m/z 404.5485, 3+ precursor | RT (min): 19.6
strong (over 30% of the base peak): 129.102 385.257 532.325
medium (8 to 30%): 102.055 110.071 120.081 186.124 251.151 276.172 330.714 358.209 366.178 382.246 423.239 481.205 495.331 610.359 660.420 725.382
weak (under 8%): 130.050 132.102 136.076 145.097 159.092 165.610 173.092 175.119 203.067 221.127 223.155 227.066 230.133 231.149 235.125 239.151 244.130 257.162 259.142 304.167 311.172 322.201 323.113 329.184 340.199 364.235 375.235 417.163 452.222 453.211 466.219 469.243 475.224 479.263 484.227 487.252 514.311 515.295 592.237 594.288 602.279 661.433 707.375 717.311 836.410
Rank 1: GKATEDDLHLL
Probability: 0.99
PTMs: none; Molecular formula: C52H86N14O19; Calculated mass: 1210.6194 Da; Error: +3.5 ppm; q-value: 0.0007; Protein match: NADH-quinone oxidoreductase subunit F (SAMN02745218_01106, A0A1M4XJ69); Observed mass: 1210.624 Da; Termini: one end was not made by the enzyme; Order not shown by the fragments: G1-K2
Fragment annotation: immonium E 102.06 | immonium H 110.07 | b3-18(2+) 120.08 | y1 132.10 | b2 186.12 | b5-18(2+) 235.13 | b3-18 239.15 | b5(2+) 244.13 | b3 257.16 | b4-18 340.20 | b4 358.21 | y3-18 364.24 | int. DLH 366.18 | y3 382.25 | int. ATED 417.16 | b5-18 469.24 | b9-18(2+) 475.22 | int. DLHL 479.26 | int. DDLH 481.21 | b9(2+) 484.23 | b5 487.25 | y4 495.33 | b6 602.28 | y5 610.36 | y6-18 707.38 | b7 717.31 | y6 725.38 | y7-18 836.41

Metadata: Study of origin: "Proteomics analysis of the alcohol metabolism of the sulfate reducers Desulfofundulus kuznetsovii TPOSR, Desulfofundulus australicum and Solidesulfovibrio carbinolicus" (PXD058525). Experimental condition: organism: Desulfofundulus kuznetsovii; strain: TPOSR; material: cells; genotype: wild type; treatment: electron donor: butanol; dose: 5 mM; medium: sulfate basal medium with cobalt and vitamin B12; time: mid-exponential phase; setting: 55 °C. Proteins were digested with trypsin. The spectra come from Orbitrap Exploris 480, and fragmentation was by HCD.